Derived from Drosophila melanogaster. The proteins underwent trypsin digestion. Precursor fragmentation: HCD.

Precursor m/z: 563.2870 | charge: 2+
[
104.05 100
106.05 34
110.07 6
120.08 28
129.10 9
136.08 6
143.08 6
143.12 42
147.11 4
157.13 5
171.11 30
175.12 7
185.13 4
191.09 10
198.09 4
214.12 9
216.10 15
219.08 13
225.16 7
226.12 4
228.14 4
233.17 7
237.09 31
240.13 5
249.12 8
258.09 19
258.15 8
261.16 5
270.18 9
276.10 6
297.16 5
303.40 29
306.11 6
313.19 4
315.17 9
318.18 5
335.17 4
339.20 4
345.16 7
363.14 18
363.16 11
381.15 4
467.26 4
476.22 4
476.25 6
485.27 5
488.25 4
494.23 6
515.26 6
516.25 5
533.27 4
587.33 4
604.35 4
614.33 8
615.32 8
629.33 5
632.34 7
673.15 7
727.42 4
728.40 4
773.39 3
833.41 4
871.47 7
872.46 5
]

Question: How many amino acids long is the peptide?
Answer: 11 residues in total.

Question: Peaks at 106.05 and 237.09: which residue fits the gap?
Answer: Difference 131.04, in line with methionine (M) (residue mass 131.04).

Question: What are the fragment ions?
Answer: 106.05 (y1 +S), 237.09 (y2 +M), 381.15 (y4 +GS), 494.23 (y5 +I), 171.11 (b2 +GL), 270.18 (b3 +V), 485.27 (b5 +NT), 632.34 (b6 +F), 219.08 (y2-H2O), 306.11 (y3-H2O), 363.14 (y4-H2O), 476.22 (y5-H2O), 467.26 (b5-H2O), 614.33 (b6-H2O), 615.32 (b6-NH3), 727.42 (b7-H2O), 728.40 (b7-NH3), 871.47 (b9-H2O), 872.46 (b9-NH3), 143.12 (a2), 604.35 (a6), 198.09 (NT-H2O internal), 214.12 (VN internal), 216.10 (NT internal), 233.17 (FI-CO internal), 240.13 (IGS-H2O internal), 249.12 (TF internal), 258.09 (GSM-H2O internal), 258.15 (IGS internal), 261.16 (FI internal), 276.10 (GSM internal), 297.16 (VNT-H2O internal), 315.17 (VNT internal), 318.18 (FIG internal), 476.25 (NTFI internal), 104.05 (imm(M)), 120.08 (imm(F))

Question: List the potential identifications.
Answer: GLVNTFIGSMS
Probability: 0.99
Runners-up: -

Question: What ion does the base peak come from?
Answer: m/z 104.05 is labelled imm(M), which refers to the immonium ion of methionine.